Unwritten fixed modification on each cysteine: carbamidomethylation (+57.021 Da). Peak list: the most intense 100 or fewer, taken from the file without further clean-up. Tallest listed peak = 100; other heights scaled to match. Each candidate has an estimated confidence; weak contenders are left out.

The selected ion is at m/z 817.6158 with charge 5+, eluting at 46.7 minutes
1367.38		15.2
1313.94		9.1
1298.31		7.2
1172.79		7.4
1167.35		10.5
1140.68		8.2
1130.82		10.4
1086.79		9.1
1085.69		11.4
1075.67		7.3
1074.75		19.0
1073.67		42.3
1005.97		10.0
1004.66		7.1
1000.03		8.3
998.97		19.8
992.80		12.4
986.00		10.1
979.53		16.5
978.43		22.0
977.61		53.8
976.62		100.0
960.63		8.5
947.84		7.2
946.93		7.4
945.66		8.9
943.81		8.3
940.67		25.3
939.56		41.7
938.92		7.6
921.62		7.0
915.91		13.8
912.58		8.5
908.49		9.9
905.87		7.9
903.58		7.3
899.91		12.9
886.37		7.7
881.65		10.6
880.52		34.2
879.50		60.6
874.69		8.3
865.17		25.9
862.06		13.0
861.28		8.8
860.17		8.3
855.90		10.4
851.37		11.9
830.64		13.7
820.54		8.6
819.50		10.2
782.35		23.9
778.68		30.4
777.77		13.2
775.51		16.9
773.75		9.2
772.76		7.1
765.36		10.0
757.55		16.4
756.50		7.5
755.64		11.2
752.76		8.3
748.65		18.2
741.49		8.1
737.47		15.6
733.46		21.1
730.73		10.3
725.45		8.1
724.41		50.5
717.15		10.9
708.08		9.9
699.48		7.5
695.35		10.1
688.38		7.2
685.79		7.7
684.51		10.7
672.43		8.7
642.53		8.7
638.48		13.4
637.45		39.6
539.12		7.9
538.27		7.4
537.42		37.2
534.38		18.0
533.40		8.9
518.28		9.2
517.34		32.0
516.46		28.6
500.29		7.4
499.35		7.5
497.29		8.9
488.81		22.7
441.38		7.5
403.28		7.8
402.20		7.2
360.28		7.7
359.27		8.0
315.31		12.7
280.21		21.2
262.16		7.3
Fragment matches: 262.16 is b3-H2O; 280.21 is b3; 315.31 is y3; 359.27 is b4-H2O; 488.81 is y10^2+; 533.40 is y5-H2O; 534.38 is y5-NH3; 537.42 is y11^2+; 672.43 is b7-H2O; 688.38 is y15^2+; 695.35 is y7; 778.68 is b15^2+; 862.06 is y18^2+; 879.50 is y9; 880.52 is y9 iso1; 976.62 is y10; 977.61 is y10 iso1; 1073.67 is y11; 1074.75 is y11 iso1
Rank 1: AAHPLSIEPIGVRVDKNNEGTYYSPTGSGPPPSGSHVAPK
Confidence: very likely
Mods: none | Share of listed intensity explained: 34% | Measured neutral mass: 4083.043 Da | Residues the ladder does not order: A1-H3, P4-D15, K16-Y22, Y23-P25, T26-G29, P32-S33, G34-V37, A38-K40

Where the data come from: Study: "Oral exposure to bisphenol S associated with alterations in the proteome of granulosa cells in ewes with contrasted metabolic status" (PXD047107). Derived from Ovis aries. The study examines how chronic oral bisphenol S exposure (0 or 50 µg/kg/day) affects the granulosa cell proteome of ewes on restricted or well-fed diets, in a 2x2 design with 4 pooled biological replicates per group. Experimental condition: strain: Ile-de-France; material: granulosa cells from preovulatory follicles; fraction: gel band 1. Peptides were produced with trypsin as the protease. Acquisition instrument: LTQ Orbitrap Velos. Fragment m/z values are accurate only to about 0.5.